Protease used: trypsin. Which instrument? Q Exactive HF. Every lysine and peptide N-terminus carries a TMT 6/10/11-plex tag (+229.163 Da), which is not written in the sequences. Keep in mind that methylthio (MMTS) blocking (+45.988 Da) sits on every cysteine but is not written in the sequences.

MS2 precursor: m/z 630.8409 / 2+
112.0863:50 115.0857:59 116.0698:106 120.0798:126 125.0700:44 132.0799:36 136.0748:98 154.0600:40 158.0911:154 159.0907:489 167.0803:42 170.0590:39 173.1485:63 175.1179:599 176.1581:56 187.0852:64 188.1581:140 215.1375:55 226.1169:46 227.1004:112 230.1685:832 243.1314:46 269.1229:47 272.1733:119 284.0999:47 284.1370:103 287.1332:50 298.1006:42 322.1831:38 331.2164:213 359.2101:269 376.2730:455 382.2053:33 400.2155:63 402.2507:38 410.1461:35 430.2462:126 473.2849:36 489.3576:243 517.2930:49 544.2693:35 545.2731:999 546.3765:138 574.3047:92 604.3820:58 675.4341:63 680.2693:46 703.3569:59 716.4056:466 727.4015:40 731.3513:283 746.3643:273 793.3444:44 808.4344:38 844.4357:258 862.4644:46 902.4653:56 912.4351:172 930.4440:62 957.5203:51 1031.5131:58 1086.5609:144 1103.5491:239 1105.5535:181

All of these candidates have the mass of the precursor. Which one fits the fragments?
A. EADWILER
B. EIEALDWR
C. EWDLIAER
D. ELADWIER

Pick A, EADWILER.

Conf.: very strong
Fragment ions: 112.09 R-NH3 immonium; 158.09 y1-NH3; 159.09 W immonium; 175.12 y1; 215.14 int(LE-CO); 230.17 whole tag; 243.13 int(LE); 287.13 y2-NH3; 331.22 a1; 359.21 b1; 400.22 y3-NH3; 402.25 a2; 430.25 b2; 545.27 b3; 703.36 a4; 716.41 y5; 731.35 b4; 844.44 b5; 902.47 y7; 957.52 b6; 1086.56 b7